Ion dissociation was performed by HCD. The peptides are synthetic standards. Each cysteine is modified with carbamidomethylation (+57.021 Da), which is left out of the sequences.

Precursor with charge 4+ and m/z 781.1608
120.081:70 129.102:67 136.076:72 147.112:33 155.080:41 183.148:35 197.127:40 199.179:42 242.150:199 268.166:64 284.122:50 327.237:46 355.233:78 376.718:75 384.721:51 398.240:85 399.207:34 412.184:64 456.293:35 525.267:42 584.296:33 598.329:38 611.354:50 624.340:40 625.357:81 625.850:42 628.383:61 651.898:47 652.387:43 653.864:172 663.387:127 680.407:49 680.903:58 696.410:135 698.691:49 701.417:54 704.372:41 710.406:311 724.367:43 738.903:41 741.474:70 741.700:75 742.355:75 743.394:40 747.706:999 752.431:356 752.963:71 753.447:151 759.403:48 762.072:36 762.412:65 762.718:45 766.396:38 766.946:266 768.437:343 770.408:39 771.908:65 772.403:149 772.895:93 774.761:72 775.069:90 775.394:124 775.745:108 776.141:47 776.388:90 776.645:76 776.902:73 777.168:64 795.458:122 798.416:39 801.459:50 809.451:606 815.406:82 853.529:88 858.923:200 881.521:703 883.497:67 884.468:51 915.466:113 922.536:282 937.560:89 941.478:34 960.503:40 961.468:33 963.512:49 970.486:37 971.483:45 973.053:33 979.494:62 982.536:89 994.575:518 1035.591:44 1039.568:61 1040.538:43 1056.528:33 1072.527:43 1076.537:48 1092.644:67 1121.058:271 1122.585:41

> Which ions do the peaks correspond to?
147.112: y1
584.296: y4
798.416: y6
1076.537: y8
815.406: y13 2+
858.923: y14 2+
915.466: y15 2+
979.494: y16 2+
1072.527: y18 2+
1121.058: y19 2+
747.706: y19 3+
598.329: b5
768.437: b7
384.721: b7 2+
881.521: b8
1035.591: b10
129.102: y1-H2O
970.486: y16-H2O 2+
853.529: a8
776.645: parent-H2O 4+
776.902: parent-NH3 4+
268.166: internal-GIP
284.122: internal-PGE
412.184: internal-PGEQ
525.267: internal-PGEQI
120.081: imm. F
136.076: imm. Y

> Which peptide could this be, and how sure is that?
RLQAELGIPGEQISPEDIVFMTIYHHK
Estimated probability: 99%
Alternative assignments: nothing close

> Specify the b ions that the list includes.
b5, b7, b8 and b10.

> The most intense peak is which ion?
mz=747.706; ion=y19 3+; description=the last 19 residues (PGEQISPEDIVFMTIYHHK), charge 3+

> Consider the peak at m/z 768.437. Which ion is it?
Ion: b7. m/z: 768.437. Corresponds to the first 7 residues (RLQAELG), charge 1+.